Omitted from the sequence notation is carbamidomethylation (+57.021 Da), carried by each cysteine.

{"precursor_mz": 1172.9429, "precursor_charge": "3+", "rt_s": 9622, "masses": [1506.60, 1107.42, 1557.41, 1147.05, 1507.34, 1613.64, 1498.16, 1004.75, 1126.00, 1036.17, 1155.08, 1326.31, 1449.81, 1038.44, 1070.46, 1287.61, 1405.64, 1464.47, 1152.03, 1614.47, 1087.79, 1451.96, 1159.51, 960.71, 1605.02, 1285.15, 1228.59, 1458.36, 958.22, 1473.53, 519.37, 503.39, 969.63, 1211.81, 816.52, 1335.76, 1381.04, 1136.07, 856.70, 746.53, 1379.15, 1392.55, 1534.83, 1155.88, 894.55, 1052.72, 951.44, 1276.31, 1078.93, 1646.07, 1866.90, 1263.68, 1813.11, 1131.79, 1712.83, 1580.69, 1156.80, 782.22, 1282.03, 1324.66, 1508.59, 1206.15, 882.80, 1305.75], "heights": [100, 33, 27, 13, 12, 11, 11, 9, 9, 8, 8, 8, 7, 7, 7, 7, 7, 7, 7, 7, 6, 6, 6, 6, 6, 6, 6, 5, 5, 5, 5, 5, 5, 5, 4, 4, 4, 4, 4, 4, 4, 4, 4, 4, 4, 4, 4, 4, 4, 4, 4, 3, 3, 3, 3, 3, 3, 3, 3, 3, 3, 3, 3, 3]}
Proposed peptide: YQLTPMNTLIEGELSDLFAVIQAIHEAPFQK
Estimated confidence: 90%
Calculated monoisotopic mass: 3515.8010 Da | Explained intensity: 43% | Bonds covered: 7 of 30 | From protein: UPF0045 protein YqgV (yqgV, P54499) | Protein's organism: Bacillus subtilis | Observed mass: 3515.807 Da | Order taken from the database: Y1-Q2, L3-T4, P5-E11, G12-F18, A19-A23, I24-E26, P28-K31
Labelled peaks: 519.37 is y4 | 894.55 is b16-H2O 2+ | 969.63 is y8 | 1004.75 is y27 3+ | 1107.42 is y20 2+ | 1263.68 is y11-H2O | 1287.61 is b11-NH3 | 1326.31 is y24-H2O 2+ | 1451.96 is y13 | 1464.47 is b26 2+ | 1498.16 is y27-NH3 2+ | 1506.60 is y27 2+ | 1613.64 is y29 2+

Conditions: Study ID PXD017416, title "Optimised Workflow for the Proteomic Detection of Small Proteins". Source species: Bacillus subtilis subsp. subtilis str. 168. The sample: strain: 168 trp+; material: cells; extract: Lys-C digest; method: LTQ Orbitrap Elite, CID. Fragmented by CID. Fragment m/z values are accurate only to about 0.5.